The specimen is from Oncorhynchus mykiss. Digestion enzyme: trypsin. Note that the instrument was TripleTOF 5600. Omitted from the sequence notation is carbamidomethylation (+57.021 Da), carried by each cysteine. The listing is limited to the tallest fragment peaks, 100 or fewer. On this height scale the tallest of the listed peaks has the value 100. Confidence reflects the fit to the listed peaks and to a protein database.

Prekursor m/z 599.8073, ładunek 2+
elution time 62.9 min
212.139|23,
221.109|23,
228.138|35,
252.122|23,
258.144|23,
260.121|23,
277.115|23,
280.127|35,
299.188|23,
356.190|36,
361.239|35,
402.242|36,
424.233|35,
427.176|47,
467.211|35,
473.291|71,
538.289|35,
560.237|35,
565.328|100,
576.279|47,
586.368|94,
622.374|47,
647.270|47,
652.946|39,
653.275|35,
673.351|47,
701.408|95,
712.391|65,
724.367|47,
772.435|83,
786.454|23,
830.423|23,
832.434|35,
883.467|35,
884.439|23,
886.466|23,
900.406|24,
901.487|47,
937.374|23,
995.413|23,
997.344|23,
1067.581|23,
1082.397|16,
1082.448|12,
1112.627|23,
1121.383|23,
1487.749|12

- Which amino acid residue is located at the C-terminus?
  Arginine, symbol R.

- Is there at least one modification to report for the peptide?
  Yes, this peptide has cyclisation to pyroglutamate on the N-terminus.

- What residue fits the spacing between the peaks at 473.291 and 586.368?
  They sit 113.077 apart, and that matches leucine or isoleucine (L/I) (residue mass 113.084).

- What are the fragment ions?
  - y3, 402.242
- y4, 473.291
- y5, 586.368
- y6, 701.408
- y7, 772.435
- y8, 901.487
- b4, 427.176
- y8-H2O, 883.467
- y8-NH3, 884.439
- b3-H2O, 280.127

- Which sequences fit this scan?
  {"(pyro)-QSVEADIANLR": "almost certain"}